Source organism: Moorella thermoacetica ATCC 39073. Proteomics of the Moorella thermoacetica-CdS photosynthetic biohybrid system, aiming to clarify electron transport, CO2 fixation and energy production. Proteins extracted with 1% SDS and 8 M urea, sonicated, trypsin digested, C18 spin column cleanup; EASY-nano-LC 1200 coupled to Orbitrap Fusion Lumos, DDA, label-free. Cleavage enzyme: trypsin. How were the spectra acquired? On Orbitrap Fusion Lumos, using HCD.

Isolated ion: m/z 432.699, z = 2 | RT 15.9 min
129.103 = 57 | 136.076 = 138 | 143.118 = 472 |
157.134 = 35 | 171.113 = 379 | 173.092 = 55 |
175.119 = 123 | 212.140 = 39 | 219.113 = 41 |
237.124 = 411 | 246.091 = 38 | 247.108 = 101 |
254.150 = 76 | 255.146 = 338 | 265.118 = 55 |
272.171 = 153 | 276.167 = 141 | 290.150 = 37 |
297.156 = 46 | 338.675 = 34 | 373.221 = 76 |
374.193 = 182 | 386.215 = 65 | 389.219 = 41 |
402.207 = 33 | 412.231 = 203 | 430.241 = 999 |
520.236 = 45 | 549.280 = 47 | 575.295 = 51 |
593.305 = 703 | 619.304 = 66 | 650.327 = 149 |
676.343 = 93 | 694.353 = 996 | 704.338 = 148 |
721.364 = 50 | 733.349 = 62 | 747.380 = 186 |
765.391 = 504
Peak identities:
276.167 → y2
175.119 → y1
619.304 → y5
733.349 → y6
520.236 → y4
246.091 → b2
Peptide call: MNVEDTR (fair)
Measured neutral mass: 863.383 Da